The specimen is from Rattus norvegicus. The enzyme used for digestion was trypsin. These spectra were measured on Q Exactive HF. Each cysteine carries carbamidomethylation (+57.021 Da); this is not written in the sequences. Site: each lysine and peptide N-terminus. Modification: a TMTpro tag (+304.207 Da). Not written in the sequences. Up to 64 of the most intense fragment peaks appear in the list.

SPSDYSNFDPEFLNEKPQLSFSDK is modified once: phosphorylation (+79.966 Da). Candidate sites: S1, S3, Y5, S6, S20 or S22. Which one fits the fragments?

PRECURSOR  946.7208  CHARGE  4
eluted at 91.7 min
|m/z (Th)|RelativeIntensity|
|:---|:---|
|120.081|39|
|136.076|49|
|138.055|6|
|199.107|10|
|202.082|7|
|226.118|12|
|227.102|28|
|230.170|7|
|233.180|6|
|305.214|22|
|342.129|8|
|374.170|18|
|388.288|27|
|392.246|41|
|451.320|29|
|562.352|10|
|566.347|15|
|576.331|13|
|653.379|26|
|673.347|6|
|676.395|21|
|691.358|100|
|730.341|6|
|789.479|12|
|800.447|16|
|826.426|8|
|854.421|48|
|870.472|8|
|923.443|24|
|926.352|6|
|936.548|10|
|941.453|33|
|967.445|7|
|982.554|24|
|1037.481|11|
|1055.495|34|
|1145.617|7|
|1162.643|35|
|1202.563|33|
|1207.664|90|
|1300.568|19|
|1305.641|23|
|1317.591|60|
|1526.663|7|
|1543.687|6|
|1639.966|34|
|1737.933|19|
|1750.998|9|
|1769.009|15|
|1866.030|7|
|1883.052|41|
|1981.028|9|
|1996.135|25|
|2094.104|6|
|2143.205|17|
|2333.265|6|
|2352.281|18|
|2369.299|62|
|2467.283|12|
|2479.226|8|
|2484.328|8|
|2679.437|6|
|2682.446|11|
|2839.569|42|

S20, not S22, is consistent with y3 at 653.379 and y4 at 800.447. Localization to S20 is in line with b7 at 1055.495, b8 at 1202.563 and b9 at 1317.591; localization to S6 is not. The fragment evidence, b5 at 854.421, b7 at 1055.495 and b9 at 1317.591, agrees with S20 but not with Y5. Localized to S20: SPSDYSNFDPEFLNEKPQLS(+79.97)FSDK.

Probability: 99%
Assigned peaks:
691.358: b4
1207.664: y8-H3PO4
2369.299: y15-H3PO4
1317.591: b9
136.076: imm. Y
854.421: b5
392.246: b1
1883.052: y11-H3PO4
120.081: imm. F
1055.495: b7
1639.966: y9-H3PO4
1202.563: b8
941.453: b6
451.320: y1
227.102: internal-PE
653.379: y3
1996.135: y12-H3PO4
982.554: y6-H3PO4
923.443: b6-H2O
1305.641: y8
305.214: whole tag
676.395: internal-NEK
1737.933: y9
1300.568: b9-NH3
374.170: internal-PEF
2143.205: y13-H3PO4
800.447: y4
1769.009: y10-H3PO4
566.347: y2
576.331: b3
789.479: internal-LNEK
2467.283: y15
226.118: internal-PQ
1037.481: b7-H2O
199.107: internal-PE-CO
562.352: internal-EK
1981.028: y11
342.129: internal-DPE
2479.226: b16
2484.328: y16-H3PO4
826.426: a5
1526.663: b11-NH3
202.082: internal-SN
967.445: y5
673.347: b4-H2O
2094.104: y12
1543.687: b11
730.341: internal-PEFLNE